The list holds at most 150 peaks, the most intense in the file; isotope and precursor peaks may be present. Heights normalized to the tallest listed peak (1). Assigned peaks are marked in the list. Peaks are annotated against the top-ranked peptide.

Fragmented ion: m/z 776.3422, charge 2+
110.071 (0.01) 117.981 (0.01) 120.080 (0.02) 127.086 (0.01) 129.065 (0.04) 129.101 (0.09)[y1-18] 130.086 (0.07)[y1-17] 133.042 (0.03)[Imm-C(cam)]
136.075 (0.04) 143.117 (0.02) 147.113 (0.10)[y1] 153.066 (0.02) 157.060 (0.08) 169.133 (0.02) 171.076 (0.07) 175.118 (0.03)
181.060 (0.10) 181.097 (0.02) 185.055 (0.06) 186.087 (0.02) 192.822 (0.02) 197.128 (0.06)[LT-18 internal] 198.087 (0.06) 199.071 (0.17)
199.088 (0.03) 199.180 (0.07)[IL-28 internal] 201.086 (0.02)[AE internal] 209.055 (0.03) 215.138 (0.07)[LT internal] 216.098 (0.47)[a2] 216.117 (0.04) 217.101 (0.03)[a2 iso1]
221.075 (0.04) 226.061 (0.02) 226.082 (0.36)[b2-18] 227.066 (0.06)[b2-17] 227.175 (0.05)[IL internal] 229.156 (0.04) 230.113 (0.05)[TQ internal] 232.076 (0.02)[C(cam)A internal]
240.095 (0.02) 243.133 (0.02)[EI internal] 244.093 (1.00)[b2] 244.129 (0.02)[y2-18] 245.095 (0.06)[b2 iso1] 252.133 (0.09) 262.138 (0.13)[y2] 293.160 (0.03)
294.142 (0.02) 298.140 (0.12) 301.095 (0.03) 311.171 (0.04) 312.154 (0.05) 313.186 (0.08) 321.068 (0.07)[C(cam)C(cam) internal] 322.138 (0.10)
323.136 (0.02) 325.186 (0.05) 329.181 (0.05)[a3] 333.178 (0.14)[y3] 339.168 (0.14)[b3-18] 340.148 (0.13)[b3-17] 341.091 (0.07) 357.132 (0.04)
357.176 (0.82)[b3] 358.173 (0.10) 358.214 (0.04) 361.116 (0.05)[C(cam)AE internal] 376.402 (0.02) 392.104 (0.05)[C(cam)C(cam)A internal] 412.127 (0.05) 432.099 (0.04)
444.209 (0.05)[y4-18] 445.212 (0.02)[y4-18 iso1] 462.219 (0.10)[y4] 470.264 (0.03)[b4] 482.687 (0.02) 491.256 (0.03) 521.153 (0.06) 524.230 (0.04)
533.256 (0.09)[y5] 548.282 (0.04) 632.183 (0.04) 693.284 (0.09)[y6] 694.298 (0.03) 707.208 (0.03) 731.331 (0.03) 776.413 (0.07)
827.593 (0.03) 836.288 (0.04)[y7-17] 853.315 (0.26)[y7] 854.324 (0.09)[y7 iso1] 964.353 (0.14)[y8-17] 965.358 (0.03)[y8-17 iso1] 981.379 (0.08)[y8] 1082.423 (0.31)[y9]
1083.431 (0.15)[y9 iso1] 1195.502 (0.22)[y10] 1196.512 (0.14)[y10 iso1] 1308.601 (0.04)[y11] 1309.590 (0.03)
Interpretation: NEILTQC(cam)C(cam)AEADK, secure, 99%
Formula: C61H102N18O25S2
Monoisotopic mass: 1550.6705 Da
Explained intensity: 71%
Bond coverage: 11 of 12
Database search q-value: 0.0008
Precursor neutral mass: 1550.670 Da
Peptide ends: one end was not made by the enzyme
Order not shown by the fragments: N1-E2

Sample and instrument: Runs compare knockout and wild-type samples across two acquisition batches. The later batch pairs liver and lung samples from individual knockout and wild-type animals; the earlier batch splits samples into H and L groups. Protease used: trypsin. Tandem mass spectra were obtained by HCD.